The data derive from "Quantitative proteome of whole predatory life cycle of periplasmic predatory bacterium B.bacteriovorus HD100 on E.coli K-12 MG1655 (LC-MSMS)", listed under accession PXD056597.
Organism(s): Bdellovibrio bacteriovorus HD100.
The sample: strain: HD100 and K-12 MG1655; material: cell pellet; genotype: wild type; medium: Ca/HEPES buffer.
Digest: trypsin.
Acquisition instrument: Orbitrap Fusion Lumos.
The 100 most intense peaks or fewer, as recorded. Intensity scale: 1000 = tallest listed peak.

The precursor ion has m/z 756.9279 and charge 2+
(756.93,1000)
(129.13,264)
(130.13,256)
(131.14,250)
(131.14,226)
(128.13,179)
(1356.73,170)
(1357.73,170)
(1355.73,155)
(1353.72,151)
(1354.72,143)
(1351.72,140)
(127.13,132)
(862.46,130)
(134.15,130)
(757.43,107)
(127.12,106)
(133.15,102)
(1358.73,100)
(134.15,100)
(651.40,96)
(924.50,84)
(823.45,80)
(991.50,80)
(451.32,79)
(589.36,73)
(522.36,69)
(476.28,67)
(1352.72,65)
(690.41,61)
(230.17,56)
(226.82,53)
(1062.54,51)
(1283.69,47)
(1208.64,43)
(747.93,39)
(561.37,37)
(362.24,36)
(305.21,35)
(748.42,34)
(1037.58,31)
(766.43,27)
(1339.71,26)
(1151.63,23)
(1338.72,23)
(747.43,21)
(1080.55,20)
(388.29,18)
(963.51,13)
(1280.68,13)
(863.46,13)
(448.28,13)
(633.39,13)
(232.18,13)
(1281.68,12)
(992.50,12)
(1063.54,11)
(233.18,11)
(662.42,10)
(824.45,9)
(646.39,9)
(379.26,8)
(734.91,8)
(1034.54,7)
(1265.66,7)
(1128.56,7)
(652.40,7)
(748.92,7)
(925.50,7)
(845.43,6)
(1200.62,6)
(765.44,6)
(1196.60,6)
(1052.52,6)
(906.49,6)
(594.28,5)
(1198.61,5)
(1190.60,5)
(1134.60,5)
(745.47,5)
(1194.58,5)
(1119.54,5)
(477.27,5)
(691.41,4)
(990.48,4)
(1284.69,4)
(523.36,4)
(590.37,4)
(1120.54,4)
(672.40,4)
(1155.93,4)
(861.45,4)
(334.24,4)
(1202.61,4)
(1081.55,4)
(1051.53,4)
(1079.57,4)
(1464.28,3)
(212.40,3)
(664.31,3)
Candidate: [TMTpro]-GNLTGDEAK[TMTpro] (99%)
Mods: a TMTpro tag on the N-terminus and a TMTpro tag on K9 | Molecular formula: C52[13C]14H111N13[15N]4O22 | Calculated mass: 1511.8441 Da | Precursor error: -1.9 ppm | Matched intensity: 73% | Bond coverage: 8 of 8 | Protein match: DUF1844 domain-containing protein (Bd2799, Q6MJH8) | Residues: 58-66 | Order not shown by the fragments: none
Annotation: y1 = 451.32, y2 = 522.36, y3 = 651.40, y4 = 766.43, y5 = 823.45, y6 = 924.50, y7 = 1037.58, y8 = 1151.63, b1 = 362.24, b2 = 476.28, b3 = 589.36, b4 = 690.41, b5 = 747.43, b6 = 862.46, b7 = 991.50, b8 = 1062.54, y3-18 = 633.39, y6-18 = 906.49, y8-17 = 1134.60, b4-18 = 672.40, b6-17 = 845.43, a1 = 334.24, a2 = 448.28, a3 = 561.37, a4 = 662.42, a7 = 963.51, a8 = 1034.54, p-18(2+) = 747.93, p-17(2+) = 748.42, p(2+) = 756.93, tag ion = 305.21, reporter = 127.12, reporter = 127.13, reporter = 128.13, reporter = 129.13, reporter = 130.13, reporter = 131.14, reporter = 131.14, reporter = 133.15, reporter = 134.15, reporter = 134.15, y2 13C = 523.36, b3 13C = 590.37, y3 13C = 652.40, b4 13C = 691.41, p-17(2+) 13C = 748.92, p(2+) 13C = 757.43, y5 13C = 824.45, b6 13C = 863.46, y6 13C = 925.50, b7 13C = 992.50, b8 13C = 1063.54